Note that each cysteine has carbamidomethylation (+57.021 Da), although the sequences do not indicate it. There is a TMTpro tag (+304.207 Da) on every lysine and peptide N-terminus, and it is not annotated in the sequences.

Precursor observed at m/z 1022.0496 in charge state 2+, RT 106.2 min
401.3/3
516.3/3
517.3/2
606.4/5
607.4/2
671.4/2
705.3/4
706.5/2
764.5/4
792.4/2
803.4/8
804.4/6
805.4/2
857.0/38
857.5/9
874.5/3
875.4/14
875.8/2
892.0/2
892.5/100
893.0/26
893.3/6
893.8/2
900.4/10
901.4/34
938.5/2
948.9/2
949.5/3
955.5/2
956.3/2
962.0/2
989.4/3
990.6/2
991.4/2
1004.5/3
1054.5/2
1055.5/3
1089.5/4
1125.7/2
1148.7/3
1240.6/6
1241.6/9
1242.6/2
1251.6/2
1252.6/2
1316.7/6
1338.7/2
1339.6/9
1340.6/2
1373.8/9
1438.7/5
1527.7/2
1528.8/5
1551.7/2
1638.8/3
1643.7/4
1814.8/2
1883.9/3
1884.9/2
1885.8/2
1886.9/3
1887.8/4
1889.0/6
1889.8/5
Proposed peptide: TSLVSYVADTADDLLR 0.99
PTMs: only the fixed ones | Formula: C83[13C]7H148N20[15N]2O31 | Monoisotopic mass: 2042.0856 Da | Matched intensity: 23% | Backbone bonds with an ion: 9 of 15 | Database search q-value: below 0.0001 | Protein: Putative transcriptional regulator (KY5_6974c, A0A291QK90) | Residues: 38-53
Matched peaks:
401.3/3 = y3
516.3/3 = y4
517.3/2 = unknown
606.4/5 = b3
607.4/2 = b3 iso1
671.4/2 = unknown
705.3/4 = b4
706.5/2 = unknown
764.5/4 = a5
792.4/2 = b5
803.4/8 = y7
804.4/6 = unknown
805.4/2 = unknown
857.0/38 = unknown
857.5/9 = unknown
874.5/3 = unknown
875.4/14 = unknown
875.8/2 = unknown
892.0/2 = unknown
892.5/100 = unknown
893.0/26 = unknown
893.3/6 = unknown
893.8/2 = unknown
900.4/10 = y8-H2O
901.4/34 = y8-NH3
938.5/2 = unknown
948.9/2 = unknown
949.5/3 = unknown
955.5/2 = b6
956.3/2 = b6 iso1
962.0/2 = unknown
989.4/3 = y9
990.6/2 = y9 iso1
991.4/2 = unknown
1004.5/3 = unknown
1054.5/2 = b7
1055.5/3 = unknown
1089.5/4 = unknown
1125.7/2 = b8
1148.7/3 = unknown
1240.6/6 = b9
1241.6/9 = unknown
1242.6/2 = unknown
1251.6/2 = unknown
1252.6/2 = unknown
1316.7/6 = unknown
1338.7/2 = unknown
1339.6/9 = unknown
1340.6/2 = unknown
1373.8/9 = unknown
1438.7/5 = unknown
1527.7/2 = b12
1528.8/5 = unknown
1551.7/2 = unknown
1638.8/3 = unknown
1643.7/4 = unknown
1814.8/2 = unknown
1883.9/3 = unknown
1884.9/2 = unknown
1885.8/2 = unknown
1886.9/3 = unknown
1887.8/4 = unknown
1889.0/6 = unknown
1889.8/5 = unknown

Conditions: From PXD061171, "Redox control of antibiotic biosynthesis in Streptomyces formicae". organism=Streptomyces formicae. Sample conditions: material: whole-cell biomass; medium: SFM agar; time: 5 days growth. The enzyme used for digestion was trypsin. The instrument in this experiment was Orbitrap Eclipse; ions were fragmented by CID. MS2 resolution: low (0.5 m/z tolerance).